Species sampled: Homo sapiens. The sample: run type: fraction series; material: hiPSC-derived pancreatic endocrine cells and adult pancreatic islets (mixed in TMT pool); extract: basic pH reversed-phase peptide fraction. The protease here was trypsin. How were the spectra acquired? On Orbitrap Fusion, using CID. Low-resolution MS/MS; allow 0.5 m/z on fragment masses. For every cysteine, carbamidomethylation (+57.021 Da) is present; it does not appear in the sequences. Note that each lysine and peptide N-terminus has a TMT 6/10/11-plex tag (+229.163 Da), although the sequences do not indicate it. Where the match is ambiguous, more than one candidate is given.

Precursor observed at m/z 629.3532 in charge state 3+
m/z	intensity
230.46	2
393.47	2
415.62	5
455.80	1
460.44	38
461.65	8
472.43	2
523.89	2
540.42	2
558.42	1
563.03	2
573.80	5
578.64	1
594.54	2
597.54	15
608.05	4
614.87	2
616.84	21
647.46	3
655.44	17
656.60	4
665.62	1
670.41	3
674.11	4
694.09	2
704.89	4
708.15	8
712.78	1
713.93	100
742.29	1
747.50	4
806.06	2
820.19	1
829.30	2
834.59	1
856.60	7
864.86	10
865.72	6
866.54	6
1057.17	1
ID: YFN[+0.9840]SVSEKPVTR
ID confidence: 0.98
Mods: deamidation on N3
Chemical formula: C80[13C]8H138N18[15N]2O25
Mass error: +1.4 ppm
Intensity explained: 23%
Bonds covered: 6 of 11
Source protein: Laminin subunit alpha-1 (LAMA1, P25391)
Position in protein: 1296-1307
Protein's organism: Homo sapiens
Matched peaks:
230.46	2	?
393.47	2	?
415.62	5	y5^2
455.80	1	?
460.44	38	?
461.65	8	?
472.43	2	y4
523.89	2	?
540.42	2	?
558.42	1	?
563.03	2	?
573.80	5	?
578.64	1	?
594.54	2	?
597.54	15	?
608.05	4	?
614.87	2	?
616.84	21	y9^2
647.46	3	?
655.44	17	b3
656.60	4	b3 13C
665.62	1	?
670.41	3	?
674.11	4	y10^2
694.09	2	?
704.89	4	?
708.15	8	b8^2
712.78	1	?
713.93	100	?
742.29	1	?
747.50	4	?
806.06	2	b10^2
820.19	1	?
829.30	2	?
834.59	1	?
856.60	7	b11^2
864.86	10	?
865.72	6	?
866.54	6	?
1057.17	1	?